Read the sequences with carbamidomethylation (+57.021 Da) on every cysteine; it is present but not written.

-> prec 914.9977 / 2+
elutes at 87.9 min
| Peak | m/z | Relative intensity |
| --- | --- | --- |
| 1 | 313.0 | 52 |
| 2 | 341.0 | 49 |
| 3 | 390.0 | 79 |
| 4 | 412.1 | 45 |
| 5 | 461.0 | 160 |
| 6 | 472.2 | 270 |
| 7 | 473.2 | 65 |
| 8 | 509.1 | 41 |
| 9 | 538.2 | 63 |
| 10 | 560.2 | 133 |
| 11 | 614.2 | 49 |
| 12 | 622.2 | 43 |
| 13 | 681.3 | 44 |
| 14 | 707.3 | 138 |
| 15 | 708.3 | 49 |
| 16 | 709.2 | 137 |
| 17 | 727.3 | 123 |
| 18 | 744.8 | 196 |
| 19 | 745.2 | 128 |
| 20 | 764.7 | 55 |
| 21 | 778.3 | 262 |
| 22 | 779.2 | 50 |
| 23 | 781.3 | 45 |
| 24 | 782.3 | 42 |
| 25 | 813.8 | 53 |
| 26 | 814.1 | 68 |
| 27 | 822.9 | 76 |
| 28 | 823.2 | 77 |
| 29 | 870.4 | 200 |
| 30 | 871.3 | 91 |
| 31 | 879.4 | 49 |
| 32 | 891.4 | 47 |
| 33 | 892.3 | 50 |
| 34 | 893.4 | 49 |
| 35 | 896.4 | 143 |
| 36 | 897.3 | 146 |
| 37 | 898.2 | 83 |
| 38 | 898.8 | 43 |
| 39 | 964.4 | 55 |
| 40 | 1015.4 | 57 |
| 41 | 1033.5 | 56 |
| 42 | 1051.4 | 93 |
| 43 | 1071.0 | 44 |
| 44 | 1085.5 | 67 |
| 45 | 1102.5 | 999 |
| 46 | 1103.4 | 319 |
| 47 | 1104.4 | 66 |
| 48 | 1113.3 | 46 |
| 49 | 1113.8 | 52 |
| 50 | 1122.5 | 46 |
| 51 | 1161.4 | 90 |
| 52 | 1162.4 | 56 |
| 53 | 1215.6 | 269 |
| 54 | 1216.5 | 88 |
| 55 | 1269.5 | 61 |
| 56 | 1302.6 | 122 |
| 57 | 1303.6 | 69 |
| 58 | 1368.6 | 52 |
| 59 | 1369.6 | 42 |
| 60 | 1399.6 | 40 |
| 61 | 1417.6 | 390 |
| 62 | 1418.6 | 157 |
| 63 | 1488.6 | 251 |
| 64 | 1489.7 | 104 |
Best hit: IAGVAN(deam)SLPNIAFVASQR (confidence 98%)
PTMs: deamidation on N6; Calculated monoisotopic mass: 1827.9843 Da; Error: -1.9 ppm; Explained intensity: 68%; Bond coverage: 12 of 17; Measured neutral mass: 1827.981 Da; Order not fixed by the main ion series: I1-A2, G3-V4, P9-N10, S16-R18
Fragment annotation:
390.0: y(3)
461.0: y(4)
560.2: y(5)
707.3: y(6)
778.3: y(7)
891.4: y(8)
1102.5: y(10)
1215.6: y(11)
1302.6: y(12)
1417.6: y(13)
1488.6: y(14)
744.8: y(14)^2
822.9: y(16)^2
341.0: b(4)
412.1: b(5)
614.2: b(7)
727.3: b(8)
1051.4: b(11)
1122.5: b(12)
1269.5: b(13)
1368.6: b(14)
1085.5: y(10)-NH3
1399.6: y(13)-H2O
509.1: b(6)-H2O
1033.5: b(11)-H2O
709.2: b(8)-H2O or y(13)^2
708.3: y(6)+i
779.2: y(7)+i
1103.4: y(10)+i
1216.5: y(11)+i
1303.6: y(12)+i
1369.6: b(14)+i
1418.6: y(13)+i
1489.7: y(14)+i

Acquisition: Sample origin: Rhizobium cf. leguminosarum. Sample conditions: material: whole cell lysate; treatment: sulfoquinovose. The protease used was trypsin. Spectra were recorded on LTQ Orbitrap Elite using CID fragmentation. Expect fragment mass errors of up to 0.5 m/z.